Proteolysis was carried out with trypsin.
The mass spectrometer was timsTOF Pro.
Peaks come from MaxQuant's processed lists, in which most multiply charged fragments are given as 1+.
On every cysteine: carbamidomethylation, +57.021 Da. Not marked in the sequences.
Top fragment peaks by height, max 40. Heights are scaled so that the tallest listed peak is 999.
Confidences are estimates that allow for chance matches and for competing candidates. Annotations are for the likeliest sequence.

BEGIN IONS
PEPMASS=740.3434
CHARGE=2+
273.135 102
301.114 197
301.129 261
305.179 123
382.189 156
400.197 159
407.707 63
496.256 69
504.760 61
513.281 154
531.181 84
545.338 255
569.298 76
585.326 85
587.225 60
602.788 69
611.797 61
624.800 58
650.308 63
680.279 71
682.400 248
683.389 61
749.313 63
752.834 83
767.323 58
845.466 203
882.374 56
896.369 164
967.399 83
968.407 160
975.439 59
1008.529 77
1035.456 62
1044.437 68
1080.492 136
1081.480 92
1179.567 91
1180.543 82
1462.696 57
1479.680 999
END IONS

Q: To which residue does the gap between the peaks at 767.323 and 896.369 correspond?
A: Measured gap 129.046 versus residue mass 129.043: a match to glutamate (E).

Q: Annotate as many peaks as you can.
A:
305.179	y3 +SAK
680.279	y6 +DEM
767.323	y7 +S
896.369	y8 +E
967.399	y9 +A
1080.492	y10 +I
1179.567	y11 +V
301.129	b2 +HY
400.197	b3 +V
513.281	b4 +I
749.313	y7-18
382.189	b3-18
273.135	a2
1479.680	precursor

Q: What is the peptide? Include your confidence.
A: HYVIAESDEMSAK (firm)

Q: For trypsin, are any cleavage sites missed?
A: Zero missed sites.